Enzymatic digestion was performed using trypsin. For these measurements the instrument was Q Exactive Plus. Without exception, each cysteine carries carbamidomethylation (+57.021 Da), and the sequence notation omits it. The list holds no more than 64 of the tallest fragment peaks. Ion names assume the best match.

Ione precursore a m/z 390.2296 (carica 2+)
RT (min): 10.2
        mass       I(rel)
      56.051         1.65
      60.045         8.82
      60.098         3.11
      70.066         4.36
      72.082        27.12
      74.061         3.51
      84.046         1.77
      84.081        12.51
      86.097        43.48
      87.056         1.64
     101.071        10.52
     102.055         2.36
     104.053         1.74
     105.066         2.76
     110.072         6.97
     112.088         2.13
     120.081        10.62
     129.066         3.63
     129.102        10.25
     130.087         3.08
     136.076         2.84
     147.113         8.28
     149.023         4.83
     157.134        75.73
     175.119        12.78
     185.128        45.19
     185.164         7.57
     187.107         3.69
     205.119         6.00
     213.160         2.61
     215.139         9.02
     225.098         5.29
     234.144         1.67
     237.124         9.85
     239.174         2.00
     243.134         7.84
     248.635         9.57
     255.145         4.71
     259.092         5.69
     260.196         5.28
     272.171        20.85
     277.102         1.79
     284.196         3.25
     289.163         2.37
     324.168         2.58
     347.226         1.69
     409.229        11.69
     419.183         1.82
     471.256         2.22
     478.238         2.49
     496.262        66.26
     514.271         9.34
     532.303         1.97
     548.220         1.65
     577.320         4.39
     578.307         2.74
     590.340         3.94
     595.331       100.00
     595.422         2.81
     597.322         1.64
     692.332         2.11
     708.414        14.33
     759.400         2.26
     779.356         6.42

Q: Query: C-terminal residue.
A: R = arginine.

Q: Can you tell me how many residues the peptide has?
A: Number of residues: 7.

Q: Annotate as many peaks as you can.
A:
- 175.119: y1 +R
- 272.171: y2 +P
- 409.229: y3 +H
- 496.262: y4 +S
- 248.635: y4²⁺
- 595.331: y5 +V
- 708.414: y6 +L
- 185.128: b2 +AL
- 284.196: b3 +V
- 255.145: y2-NH3
- 577.320: y5-H2O
- 578.307: y5-NH3
- 289.163: y5-H2O²⁺
- 157.134: a2
- 185.164: int(LV-CO)
- 187.107: int(VS)
- 213.160: int(LV)
- 225.098: int(SH)
- 324.168: int(VSH)
- 60.045: imm. S
- 70.066: imm. P
- 72.082: imm. V
- 86.097: imm. L/I
- 110.072: imm. H
- 112.088: imm. R-NH3

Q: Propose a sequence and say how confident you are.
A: ALVSHPR
Estimated probability: 99%

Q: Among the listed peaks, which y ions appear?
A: y1, y2, y3, y4, y5 and y6.

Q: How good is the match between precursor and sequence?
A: -0.4 ppm, based on a calculated m/z of 390.2298.